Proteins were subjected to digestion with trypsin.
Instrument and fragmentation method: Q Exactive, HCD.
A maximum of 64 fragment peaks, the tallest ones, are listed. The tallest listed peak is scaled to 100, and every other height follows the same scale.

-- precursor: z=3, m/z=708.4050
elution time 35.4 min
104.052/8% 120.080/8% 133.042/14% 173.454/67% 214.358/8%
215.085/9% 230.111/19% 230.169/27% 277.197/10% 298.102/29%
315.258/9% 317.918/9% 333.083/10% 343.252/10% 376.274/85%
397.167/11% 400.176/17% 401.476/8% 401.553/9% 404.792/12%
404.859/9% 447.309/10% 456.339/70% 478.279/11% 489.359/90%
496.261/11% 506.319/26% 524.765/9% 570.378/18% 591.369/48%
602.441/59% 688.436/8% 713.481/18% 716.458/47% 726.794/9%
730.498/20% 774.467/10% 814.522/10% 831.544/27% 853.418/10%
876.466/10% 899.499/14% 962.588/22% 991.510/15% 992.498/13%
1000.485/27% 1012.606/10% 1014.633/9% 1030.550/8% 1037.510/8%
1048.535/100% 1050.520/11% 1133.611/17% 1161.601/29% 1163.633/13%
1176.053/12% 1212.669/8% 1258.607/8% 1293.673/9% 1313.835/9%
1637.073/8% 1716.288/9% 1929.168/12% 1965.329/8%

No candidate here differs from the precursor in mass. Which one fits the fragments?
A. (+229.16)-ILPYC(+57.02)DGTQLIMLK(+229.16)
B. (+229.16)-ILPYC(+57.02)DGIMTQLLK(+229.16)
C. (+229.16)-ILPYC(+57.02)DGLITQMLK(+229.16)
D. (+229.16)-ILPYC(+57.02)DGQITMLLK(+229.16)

Choice B, (+229.16)-ILPYC(+57.02)DGIMTQLLK(+229.16). Looking at matched b and y ions, we get 7 for A, 12 for B, 9 for C and 8 for D.

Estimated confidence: near certain
Labelled peaks: 376.274 y1, 489.359 y2, 602.441 y3, 730.498 y4, 831.544 y5, 962.588 y6, 343.252 b1, 456.339 b2, 716.458 b4, 991.510 b6, 1048.535 b7, 1161.601 b8, 713.481 y4-NH3, 814.522 y5-NH3, 315.258 a1, 1133.611 a8, 230.111 int(TQ), 333.083 int(C(+57.02)DG), 104.052 immonium M, 133.042 immonium C(cam), 230.169 cleaved tag